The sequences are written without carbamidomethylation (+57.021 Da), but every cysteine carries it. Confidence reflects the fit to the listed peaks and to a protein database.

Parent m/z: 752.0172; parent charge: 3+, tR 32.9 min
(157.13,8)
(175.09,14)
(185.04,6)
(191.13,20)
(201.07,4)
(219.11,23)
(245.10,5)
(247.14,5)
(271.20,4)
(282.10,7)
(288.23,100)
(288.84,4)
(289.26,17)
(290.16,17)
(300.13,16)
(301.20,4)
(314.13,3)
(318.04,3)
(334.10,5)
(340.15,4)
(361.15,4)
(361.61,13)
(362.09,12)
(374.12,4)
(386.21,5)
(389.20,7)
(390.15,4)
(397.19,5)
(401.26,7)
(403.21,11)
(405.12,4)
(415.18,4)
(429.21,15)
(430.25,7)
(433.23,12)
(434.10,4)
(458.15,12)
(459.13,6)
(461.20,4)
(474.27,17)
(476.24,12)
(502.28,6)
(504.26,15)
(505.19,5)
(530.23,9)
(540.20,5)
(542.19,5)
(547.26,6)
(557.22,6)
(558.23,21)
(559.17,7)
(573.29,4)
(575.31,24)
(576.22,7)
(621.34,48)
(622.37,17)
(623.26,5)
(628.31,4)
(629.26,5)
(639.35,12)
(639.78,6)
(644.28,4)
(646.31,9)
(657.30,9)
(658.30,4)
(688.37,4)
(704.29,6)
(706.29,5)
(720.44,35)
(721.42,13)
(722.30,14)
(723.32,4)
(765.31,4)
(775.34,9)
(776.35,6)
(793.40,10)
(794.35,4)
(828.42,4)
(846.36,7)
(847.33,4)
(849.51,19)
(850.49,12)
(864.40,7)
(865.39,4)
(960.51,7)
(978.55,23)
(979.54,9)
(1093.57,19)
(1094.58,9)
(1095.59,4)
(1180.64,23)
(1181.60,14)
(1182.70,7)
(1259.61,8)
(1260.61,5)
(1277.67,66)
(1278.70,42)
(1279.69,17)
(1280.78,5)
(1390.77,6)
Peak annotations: 175.09 y1 +R, 288.23 y2 +L, 403.21 y3 +D, 474.27 y4 +A, 621.34 y5 +F, 720.44 y6 +V, 849.51 y7 +E, 978.55 y8 +E, 1093.57 y9 +D, 1180.64 y10 +S, 1277.67 y11 +P, 1390.77 y12 +L, 219.11 b2 +SM, 361.15 b4 +AA, 476.24 b5 +D, 575.31 b6 +V, 722.30 b7 +M(ox), 793.40 b8 +A, 864.40 b9 +A, 157.13 y1-H2O, 271.20 y2-NH3, 386.21 y3-NH3, 960.51 y8-H2O, 201.07 b2-H2O, 458.15 b5-H2O, 704.29 b7-H2O, 775.34 b8-H2O, 846.36 b9-H2O, 191.13 a2, 576.22 b6 isotope, 622.37 y5 isotope, 721.42 y6 isotope, 723.32 b7 isotope, 794.35 b8 isotope, 847.33 b9-H2O isotope, 850.49 y7 isotope, 865.39 b9 isotope, 979.54 y8 isotope, 1094.58 y9 isotope, 1181.60 y10 isotope, 1278.70 y11 isotope
Best match: SMAADVM(ox)AALPSDEEVFADLR (99%)
Modifications: oxidation on M7 | Mass error: +0.2 ppm | Share of listed intensity explained: 62% | Bonds covered: 18 of 20

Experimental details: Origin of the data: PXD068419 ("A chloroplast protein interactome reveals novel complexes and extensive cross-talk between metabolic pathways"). The specimen is from Chlamydomonas reinhardtii. Cryo-ground cells, digitonin solubilization, anti-FLAG magnetic bead pull-down with 3xFLAG peptide elution, short SDS-PAGE, in-gel trypsin digestion; nanoLC C18 30-min gradient, Orbitrap Fusion Lumos DDA positive mode, HCD ion-trap MS2. Sample conditions: material: cells; genotype: expressing Venus-3xFLAG-tagged chloroplast protein; treatment: anti-FLAG affinity purification; medium: TP medium, air bubbling, 150 umol photons m-2 s-1 light; extract: FLAG pull-down eluate, in-gel tryptic digest. The proteins underwent trypsin digestion. Spectra from Orbitrap Fusion Lumos. The fragment scans are low resolution (about ±0.5 m/z).